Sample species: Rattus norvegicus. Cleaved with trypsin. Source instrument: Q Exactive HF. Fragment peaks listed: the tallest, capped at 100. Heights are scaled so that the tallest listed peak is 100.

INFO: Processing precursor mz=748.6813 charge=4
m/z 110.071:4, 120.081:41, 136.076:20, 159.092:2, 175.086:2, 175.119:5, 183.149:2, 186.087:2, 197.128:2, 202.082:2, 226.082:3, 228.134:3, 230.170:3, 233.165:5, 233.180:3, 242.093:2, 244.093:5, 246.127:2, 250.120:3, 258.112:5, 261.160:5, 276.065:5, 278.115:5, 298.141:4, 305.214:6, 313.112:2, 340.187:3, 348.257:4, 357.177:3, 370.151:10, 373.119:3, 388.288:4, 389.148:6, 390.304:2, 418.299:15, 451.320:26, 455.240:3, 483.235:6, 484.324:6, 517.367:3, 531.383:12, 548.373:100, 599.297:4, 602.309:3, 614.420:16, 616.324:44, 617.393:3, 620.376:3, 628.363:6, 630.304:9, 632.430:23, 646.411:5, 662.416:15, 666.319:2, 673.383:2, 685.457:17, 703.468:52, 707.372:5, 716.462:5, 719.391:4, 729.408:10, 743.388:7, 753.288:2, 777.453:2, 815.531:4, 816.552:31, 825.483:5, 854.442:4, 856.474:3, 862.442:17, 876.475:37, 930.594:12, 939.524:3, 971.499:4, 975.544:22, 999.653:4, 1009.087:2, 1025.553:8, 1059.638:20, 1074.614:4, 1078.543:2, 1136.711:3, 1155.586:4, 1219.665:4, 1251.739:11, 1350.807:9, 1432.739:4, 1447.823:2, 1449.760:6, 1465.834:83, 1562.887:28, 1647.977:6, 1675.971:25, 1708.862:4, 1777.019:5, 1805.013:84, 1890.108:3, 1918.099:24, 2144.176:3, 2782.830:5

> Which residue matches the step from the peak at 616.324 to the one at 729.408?
The peaks are 113.084 apart, matching leucine or isoleucine (L/I) with residue mass 113.084.

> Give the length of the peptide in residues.
Residues: 24.

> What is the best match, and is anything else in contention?
(+304.21)-AQLVVIAHDVDPIELVVFLPALC(+57.02)R, 0.99

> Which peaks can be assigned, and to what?
b14 (1805.013), b11 (1465.834), y5 (616.324), Imm-F (120.081), y7 (876.475), b12 (1562.887), b13 (1675.971), b15 (1918.099), y8 (975.544), b9 (1251.739), y6 (729.408), b10 (1350.807), tag ion (305.214), a13 (1647.977), a14 (1777.019), y1 (175.119), b4 (716.462), internal FL-CO (233.165), internal FL (261.160), b7 (999.653), b5 (815.531), a1 (348.257), y9 (1074.614), Imm-H (110.071), y5-NH3 (599.297), internal PIE (340.187), b3 (617.393), b8 (1136.711), a15 (1890.108), b16++ (1009.087), b11-H2O (1447.823)